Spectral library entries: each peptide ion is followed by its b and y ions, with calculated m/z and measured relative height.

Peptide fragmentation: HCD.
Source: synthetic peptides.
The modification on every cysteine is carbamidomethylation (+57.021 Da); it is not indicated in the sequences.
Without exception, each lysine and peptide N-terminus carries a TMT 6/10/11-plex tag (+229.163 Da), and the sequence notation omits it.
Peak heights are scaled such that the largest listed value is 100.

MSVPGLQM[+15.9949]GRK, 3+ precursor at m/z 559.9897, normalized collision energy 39
266.692 3 y2^2
295.203 28 y3^2
361.211 33 b1
376.276 49 y1
448.243 48 b2
547.311 100 b3
566.329 18 y8^2
589.398 3 y3
615.863 3 y9^2
644.364 3 b4
659.379 6 y10^2
701.385 65 b5
814.469 31 b6
942.528 5 b7
1131.651 3 y8

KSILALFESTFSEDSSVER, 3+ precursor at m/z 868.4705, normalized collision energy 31
175.119 12 y1
294.218 1 b1^2
304.162 3 y2
337.734 3 b2^2
394.276 15 b3^2
450.818 27 b4^2
486.336 71 b5^2
490.262 3 y4
528.236 2 y9^2
542.878 100 b6^2
577.294 27 y5
587.428 2 b1
616.413 58 b7^2
680.934 90 b8^2
686.797 1 y12^2
692.321 12 y6
724.450 40 b9^2
760.331 2 y13^2
774.974 22 b10^2
787.544 3 b3
821.364 14 y7
848.508 12 b11^2
892.024 10 b12^2
900.628 5 b4
908.396 48 y8
956.545 5 b13^2
971.665 12 b5
1014.059 16 b14^2
1055.464 41 y9
1057.575 3 b15^2
1084.749 14 b6
1101.091 2 b16^2
1156.512 26 y10
1215.146 5 b18^2
1231.818 5 b7
1243.544 48 y11
1360.860 5 b8
1372.586 27 y12
1447.892 3 b9
1519.655 21 y13
1632.739 6 y14
1703.776 4 y15
1816.860 2 y16

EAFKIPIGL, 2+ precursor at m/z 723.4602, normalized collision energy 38
189.123 1 y2
302.207 3 y3
359.213 21 b1
399.260 16 y4
430.250 15 b2
467.792 60 b4^2
512.344 2 y5
524.334 100 b5^2
572.860 14 b6^2
577.318 9 b3
629.402 35 b7^2
657.913 11 b8^2
869.602 2 y6
934.576 12 b4
1016.671 2 y7
1047.660 8 b5
1087.708 3 y8

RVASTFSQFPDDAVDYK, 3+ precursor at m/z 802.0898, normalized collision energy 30
278.692 1 b3^2
372.732 2 b5^2
376.276 24 y1
386.271 2 b1
446.266 5 b6^2
489.782 9 b7^2
539.339 64 y2
553.811 100 b8^2
556.377 2 b3
576.293 31 y8^2
627.346 79 b9^2
649.827 15 y9^2
654.366 72 y3
675.872 4 b10^2
733.385 26 b11^2
744.457 3 b5
753.434 36 y4
790.899 62 b12^2
824.472 33 y5
826.418 32 b13^2
875.952 13 b14^2
891.525 6 b6
933.465 19 b15^2
939.498 24 y6
978.557 11 b7
1014.997 2 b16^2
1054.525 18 y7
1106.616 38 b8
1151.578 97 y8
1253.684 34 b9
1298.647 9 y9
1465.764 1 b11
1580.791 2 b12
1651.828 1 b13

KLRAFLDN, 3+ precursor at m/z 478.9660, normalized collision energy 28
133.061 47 y1
248.088 21 y2
428.810 11 b3^2
537.863 16 b5^2
594.405 42 b6^2
651.919 100 b7^2

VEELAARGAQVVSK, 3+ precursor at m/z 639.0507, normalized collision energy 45
329.239 42 b1
376.276 47 y1
458.281 47 b2
459.285 7 y7^2
463.308 95 y2
499.795 8 b7^2
537.335 3 y8^2
562.376 63 y3
563.825 3 b9^2
572.854 5 y9^2
587.324 100 b3
608.372 4 y10^2
627.854 23 b10^2
661.445 28 y4
664.914 11 y11^2
677.388 9 b11^2
700.408 78 b4
726.922 6 b12^2
729.435 9 y12^2
770.438 8 b13^2
771.445 75 b5
789.503 11 y5
793.957 9 y13^2
842.482 33 b6
860.540 10 y6
917.562 19 y7
1055.605 2 b8
1126.642 5 b9
1215.737 2 y10
1254.700 4 b10
1353.769 3 b11
1452.837 1 b12
1539.869 1 b13
1586.906 11 y13

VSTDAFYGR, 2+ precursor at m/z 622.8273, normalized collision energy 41
175.119 49 y1
232.140 13 y2
329.239 25 b1
395.204 10 y3
416.271 10 b2
517.318 5 b3
542.272 6 y4
613.309 83 y5
632.345 100 b4
703.382 60 b5
728.336 6 y6
829.384 4 y7
850.451 18 b6
916.416 18 y8
1013.514 2 b7

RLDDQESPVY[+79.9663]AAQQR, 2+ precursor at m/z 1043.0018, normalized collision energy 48
175.119 90 y1
303.178 32 y2
386.271 59 b1
431.236 26 y3
499.355 21 b2
502.273 22 y4
537.275 33 b7^2
573.310 16 y5
585.801 17 b8^2
614.382 88 b3
635.335 26 b9^2
729.409 100 b4
756.850 6 b10^2
857.468 10 b5
986.510 19 b6
1012.461 10 y8
1073.542 17 b7

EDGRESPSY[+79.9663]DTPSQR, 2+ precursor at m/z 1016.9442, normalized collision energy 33
175.119 19 y1
303.178 5 y2
359.213 7 b1
474.240 45 b2
487.262 25 y4
531.261 3 b3
588.310 100 y5
687.362 5 b4
703.337 4 y6
780.328 39 y13^2
816.405 13 b5
837.841 11 y14^2
903.437 11 b6
929.888 5 b14^2
1130.451 13 y9
1217.483 10 y10
1330.551 2 b9
1445.578 34 b10
1559.649 11 y13

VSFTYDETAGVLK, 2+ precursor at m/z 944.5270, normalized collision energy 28
329.239 100 b1
376.276 100 y1
489.360 50 y2
942.477 50 b6

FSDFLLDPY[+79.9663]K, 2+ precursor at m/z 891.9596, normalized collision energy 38
376.276 32 y1
377.239 18 b1
464.271 8 b2
579.298 56 b3
619.305 4 y2
716.358 100 y3
726.366 22 b4
831.385 8 y4
839.450 18 b5
944.469 3 y5
952.534 8 b6
1057.553 1 y6
1067.561 31 b7
1204.622 2 y7

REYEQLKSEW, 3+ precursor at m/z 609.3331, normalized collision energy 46
193.639 26 b1^2
205.097 43 y1
258.161 26 b2^2
339.692 16 b3^2
386.271 71 b1
404.214 65 b4^2
421.172 10 y3
468.243 59 b5^2
515.314 24 b2
524.785 17 b6^2
678.377 16 b3
807.420 100 b4
891.514 17 y5
935.478 60 b5
1048.562 36 b6

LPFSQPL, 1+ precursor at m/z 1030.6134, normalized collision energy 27
229.155 7 y2
343.254 44 b1
357.213 2 y3
440.307 4 b2
587.375 14 b3
674.407 23 b4
688.366 57 y6
802.466 100 b5
899.519 3 b6

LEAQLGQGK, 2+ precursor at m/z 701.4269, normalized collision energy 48
343.254 67 b1
376.276 48 y1
433.297 29 y2
472.297 100 b2
543.334 45 b3
561.356 10 y3
618.377 22 y4
671.393 43 b4
731.461 11 y5
784.477 7 b5
841.498 5 b6
930.557 4 y7